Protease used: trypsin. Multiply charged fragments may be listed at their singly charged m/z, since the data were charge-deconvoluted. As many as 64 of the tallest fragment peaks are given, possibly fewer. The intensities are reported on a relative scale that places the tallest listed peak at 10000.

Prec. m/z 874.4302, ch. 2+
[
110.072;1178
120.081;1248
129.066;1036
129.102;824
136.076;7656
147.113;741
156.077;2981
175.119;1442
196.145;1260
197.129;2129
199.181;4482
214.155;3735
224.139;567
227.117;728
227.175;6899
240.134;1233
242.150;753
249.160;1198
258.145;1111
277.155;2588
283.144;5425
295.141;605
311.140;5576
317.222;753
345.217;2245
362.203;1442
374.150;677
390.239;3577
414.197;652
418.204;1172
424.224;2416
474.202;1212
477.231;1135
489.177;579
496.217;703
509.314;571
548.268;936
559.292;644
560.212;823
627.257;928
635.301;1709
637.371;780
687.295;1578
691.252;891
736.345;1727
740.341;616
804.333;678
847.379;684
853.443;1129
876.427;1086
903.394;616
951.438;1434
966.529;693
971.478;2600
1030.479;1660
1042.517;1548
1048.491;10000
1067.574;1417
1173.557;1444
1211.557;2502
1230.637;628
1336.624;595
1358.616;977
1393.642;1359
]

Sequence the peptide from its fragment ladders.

Precursor m/z = 874.4302, charge = 2+, neutral mass = 1746.846 Da.

We read the y series from the C-terminus, starting from water plus a proton (19.018):
y1 147.113: +128.095 = K
y3 362.203: +215.090 = a gap (could be N + T, or Q + S, in either order)
y4 477.231: +115.028 = D
y5 548.268: +71.037 = A
y6 635.301: +87.033 = S
y7 736.345: +101.044 = T
y9 951.438: +215.093 = a gap (could be N + T, or Q + S, in either order)
y10 1048.491: +97.053 = P
y11 1211.557: +163.066 = Y
y12 1358.616: +147.059 = F
Between the last y ion and the whole peptide (MH+): 389.24 = residues not identified by this step

Take a proton (1.007) as the start and read the b series from the N-terminus:
b2 227.175: +226.168 = a gap consistent with L/I + L/I
b3 390.239: +163.064 = Y

Partial sequence: [gap 226.168]YFYP[gap 215.093]TSAD[gap 215.090]K.

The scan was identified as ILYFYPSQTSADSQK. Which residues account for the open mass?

The gap of 226.168 is IL, calculated 226.168.
The gap of 215.093 is SQ, calculated 215.091.
The gap of 215.090 is SQ, calculated 215.091.
Total: 1746.846 Da calculated, 1746.846 Da from the precursor.

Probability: 99%
Peak annotations: 120.081 immonium F, 129.102 y1-18, 136.076 immonium Y, 147.113 y1, 199.181 a2, 227.175 b2, 249.160 LY-28 internal, 258.145 y2-17, 277.155 LY internal, 283.144 YF-28 internal, 311.140 YF internal, 362.203 y3, 390.239 b3, 414.197 PSQT internal, 424.224 LYF internal, 474.202 YFY internal, 477.231 y4, 548.268 y5, 635.301 y6, 736.345 y7, 847.379 y8-17, 951.438 y9, 1030.479 y10-18, 1048.491 y10, 1211.557 y11, 1358.616 y12